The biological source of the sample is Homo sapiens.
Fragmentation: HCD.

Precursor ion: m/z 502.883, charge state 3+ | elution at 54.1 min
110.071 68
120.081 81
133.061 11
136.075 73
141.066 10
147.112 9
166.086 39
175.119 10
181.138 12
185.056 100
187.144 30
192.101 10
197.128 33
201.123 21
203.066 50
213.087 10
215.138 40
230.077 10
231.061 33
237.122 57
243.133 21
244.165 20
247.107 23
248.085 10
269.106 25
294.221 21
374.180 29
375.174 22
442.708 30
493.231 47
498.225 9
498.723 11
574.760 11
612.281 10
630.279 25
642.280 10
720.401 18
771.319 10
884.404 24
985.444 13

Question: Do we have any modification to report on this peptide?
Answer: No, none.

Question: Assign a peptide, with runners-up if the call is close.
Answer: DDQYTLEHMHAF [0.99]

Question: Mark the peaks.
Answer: imm(H) 110.071 | imm(F) 120.081 | imm(Y) 136.075 | y1 166.086 | int TL-CO 187.144 | int TL-H2O 197.128 | a2 203.066 | int TL 215.138 | b2 231.061 | y2 237.122 | int LE 243.133 | int HM 269.106 | y3 374.180 | y7++ 442.708 | y8++ 493.231 | y9++ 574.760 | y10-NH3++ 630.279 | y5 642.280 | y6 771.319 | y7 884.404 | y8 985.444